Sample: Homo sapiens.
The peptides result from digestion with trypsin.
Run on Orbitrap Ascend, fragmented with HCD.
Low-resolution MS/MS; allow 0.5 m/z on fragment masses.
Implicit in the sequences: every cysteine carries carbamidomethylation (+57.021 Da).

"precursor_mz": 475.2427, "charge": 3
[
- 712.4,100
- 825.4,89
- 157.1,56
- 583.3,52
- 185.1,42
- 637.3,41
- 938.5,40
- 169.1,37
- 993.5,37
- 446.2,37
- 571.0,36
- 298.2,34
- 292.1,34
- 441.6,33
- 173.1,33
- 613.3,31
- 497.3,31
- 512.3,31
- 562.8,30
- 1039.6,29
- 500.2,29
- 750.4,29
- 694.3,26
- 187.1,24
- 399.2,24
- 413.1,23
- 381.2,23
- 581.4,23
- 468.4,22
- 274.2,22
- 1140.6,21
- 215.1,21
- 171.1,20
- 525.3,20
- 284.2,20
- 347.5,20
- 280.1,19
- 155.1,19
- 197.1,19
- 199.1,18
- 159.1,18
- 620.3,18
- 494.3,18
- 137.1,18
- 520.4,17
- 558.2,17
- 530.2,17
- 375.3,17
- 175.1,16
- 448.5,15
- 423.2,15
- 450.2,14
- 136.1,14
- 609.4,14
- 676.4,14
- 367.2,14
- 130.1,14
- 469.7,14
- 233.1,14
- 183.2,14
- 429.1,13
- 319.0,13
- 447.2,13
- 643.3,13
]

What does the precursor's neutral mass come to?
Taking the proton mass 1.00728 off the m/z and then multiplying by 3 gives 1422.706 Da.

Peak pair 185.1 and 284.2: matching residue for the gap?
The two peaks differ by 99.1; this matches valine (V), residue mass 99.1.

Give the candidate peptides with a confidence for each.
SPVTTLLECMHK(+8.01)
Confidence: confident

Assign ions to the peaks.
y1 (155.1); a2 (157.1); b2 (185.1); y2-18 (274.2); b3 (284.2); y2 (292.1); b4-18 (367.2); y3 (423.2); b5-18 (468.4); y8^2 (520.4); y9^2 (571.0); b6-18 (581.4); y4 (583.3); y10^2 (620.3); y5-18 (694.3); y5 (712.4); y6 (825.4); y7 (938.5); y8 (1039.6); y9 (1140.6)

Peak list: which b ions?
b2 and b3.

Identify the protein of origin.
Double-stranded RNA-specific adenosine deaminase (ADAR, P55265), residues 614 to 625.

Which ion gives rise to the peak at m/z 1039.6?
m/z 1039.6 is due to y8, that is, the last 8 residues (TLLECMHK), charge 1+.

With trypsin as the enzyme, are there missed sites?
No.